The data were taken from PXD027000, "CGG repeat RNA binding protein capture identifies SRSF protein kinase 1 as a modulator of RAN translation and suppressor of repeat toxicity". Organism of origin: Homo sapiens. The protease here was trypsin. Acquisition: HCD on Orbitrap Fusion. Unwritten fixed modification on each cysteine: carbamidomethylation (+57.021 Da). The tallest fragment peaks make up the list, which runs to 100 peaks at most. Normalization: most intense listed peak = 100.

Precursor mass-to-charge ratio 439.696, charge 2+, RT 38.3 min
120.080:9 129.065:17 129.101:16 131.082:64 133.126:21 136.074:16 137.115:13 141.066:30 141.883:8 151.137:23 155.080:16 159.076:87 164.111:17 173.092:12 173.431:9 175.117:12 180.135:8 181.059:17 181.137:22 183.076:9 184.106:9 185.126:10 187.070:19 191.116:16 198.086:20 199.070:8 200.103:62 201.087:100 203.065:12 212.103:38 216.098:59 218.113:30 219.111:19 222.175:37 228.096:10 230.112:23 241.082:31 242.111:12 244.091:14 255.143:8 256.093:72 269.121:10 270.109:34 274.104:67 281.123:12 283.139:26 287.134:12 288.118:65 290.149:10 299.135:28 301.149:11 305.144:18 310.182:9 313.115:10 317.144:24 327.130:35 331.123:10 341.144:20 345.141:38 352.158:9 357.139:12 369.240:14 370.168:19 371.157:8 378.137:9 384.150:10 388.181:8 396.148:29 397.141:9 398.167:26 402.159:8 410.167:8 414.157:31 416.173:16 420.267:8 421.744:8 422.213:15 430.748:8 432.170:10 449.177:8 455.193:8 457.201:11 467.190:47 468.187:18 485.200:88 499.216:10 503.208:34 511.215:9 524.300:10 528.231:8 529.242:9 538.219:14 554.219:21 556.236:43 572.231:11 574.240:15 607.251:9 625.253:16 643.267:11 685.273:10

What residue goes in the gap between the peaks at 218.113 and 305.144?
gap=87.031; residue=serine (S); residue mass=87.032

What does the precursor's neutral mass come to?
First m/z − 1.00728, then × 2: 877.377 Da.

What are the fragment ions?
218.11	y2+ +QA
305.14	y3+ +S
159.08	b2+ +AS
274.10	b3+ +D
345.14	b4+ +A
402.16	b5+ +G
503.21	b6+ +T
574.24	b7+ +A
200.10	y2-H2O+
201.09	y2-NH3+
287.13	y3-H2O+
288.12	y3-NH3+
141.07	b2-H2O+
256.09	b3-H2O+
327.13	b4-H2O+
384.15	b5-H2O+
485.20	b6-H2O+
556.24	b7-H2O+
643.27	b8-H2O+
131.08	a2+
317.14	a4+
212.10	int AGT-H2O
230.11	int AGT
244.09	int DAG
301.15	int AGTA
331.12	int SDAG
388.18	int TASQ

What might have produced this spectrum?
ASDAGTASQA
Est. probability: 0.99